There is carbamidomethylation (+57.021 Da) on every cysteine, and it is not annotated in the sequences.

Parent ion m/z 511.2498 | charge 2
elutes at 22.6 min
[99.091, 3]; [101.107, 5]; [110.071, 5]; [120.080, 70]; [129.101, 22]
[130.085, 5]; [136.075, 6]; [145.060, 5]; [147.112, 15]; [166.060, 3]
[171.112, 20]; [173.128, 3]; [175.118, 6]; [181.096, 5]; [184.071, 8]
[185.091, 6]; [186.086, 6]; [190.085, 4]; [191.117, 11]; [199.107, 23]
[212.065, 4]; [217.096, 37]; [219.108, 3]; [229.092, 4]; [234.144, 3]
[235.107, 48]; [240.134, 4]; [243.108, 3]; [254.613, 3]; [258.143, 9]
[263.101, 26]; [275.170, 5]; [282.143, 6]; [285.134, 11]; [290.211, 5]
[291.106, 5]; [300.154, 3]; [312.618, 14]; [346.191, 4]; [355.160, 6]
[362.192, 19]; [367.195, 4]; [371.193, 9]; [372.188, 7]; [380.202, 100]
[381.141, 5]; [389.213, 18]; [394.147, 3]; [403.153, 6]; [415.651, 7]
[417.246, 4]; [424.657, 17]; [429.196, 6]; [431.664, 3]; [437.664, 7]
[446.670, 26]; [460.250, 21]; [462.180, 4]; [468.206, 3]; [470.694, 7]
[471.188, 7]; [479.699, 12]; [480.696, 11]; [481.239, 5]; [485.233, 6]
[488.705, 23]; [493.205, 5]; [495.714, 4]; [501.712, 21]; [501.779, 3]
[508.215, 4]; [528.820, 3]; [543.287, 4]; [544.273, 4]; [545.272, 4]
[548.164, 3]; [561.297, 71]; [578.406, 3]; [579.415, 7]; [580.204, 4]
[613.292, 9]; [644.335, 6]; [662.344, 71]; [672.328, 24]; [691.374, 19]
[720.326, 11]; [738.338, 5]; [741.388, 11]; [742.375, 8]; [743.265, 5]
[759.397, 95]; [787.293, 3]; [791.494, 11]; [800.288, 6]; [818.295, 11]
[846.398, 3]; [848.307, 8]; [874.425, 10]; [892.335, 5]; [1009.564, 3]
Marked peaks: 101.107 [K immonium]; 120.080 [F immonium]; 129.101 [y1-H2O]; 130.085 [y1-NH3]; 147.112 [y1]; 171.112 [internal PT-CO]; 181.096 [internal PT-H2O]; 186.086 [internal AN]; 199.107 [internal PT]; 235.107 [a2]; 243.108 [internal NQ]; 258.143 [y2-NH3]; 263.101 [b2]; 275.170 [y2]; 282.143 [internal PTT-H2O]; 300.154 [internal PTT]; 371.193 [y7-H2O++]; 372.188 [y3-NH3]; 380.202 [y7++]; 389.213 [y3]; 460.250 [y4]; 485.233 [internal PTTAN]; 543.287 [y5-H2O]; 544.273 [y5-NH3]; 561.297 [y5]; 613.292 [internal PTTANQ]; 644.335 [y6-H2O]; 662.344 [y6]; 741.388 [y7-H2O]; 742.375 [y7-NH3]; 759.397 [y7]; 874.425 [y8]
Match: FDPTTANQK (confidence 0.99)
Formula: C44H68N12O16 | Theoretical neutral mass: 1020.4876 Da | Share of listed intensity explained: 58% | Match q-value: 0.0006 | Protein: SusC-like TonB-dependent receptor (Fjoh_4951, A5FA22) | Location: 621-629 | Organism: Flavobacterium johnsoniae | Measured neutral mass: 1020.485 Da

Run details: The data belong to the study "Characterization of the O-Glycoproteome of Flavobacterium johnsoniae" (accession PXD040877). The sample derives from Flavobacterium johnsoniae UW101. Conditions of this sample: strain: UW101; extract: SDS-PAGE gel bands, trypsin digest. The digesting enzyme was trypsin. Source instrument: Orbitrap Fusion Lumos.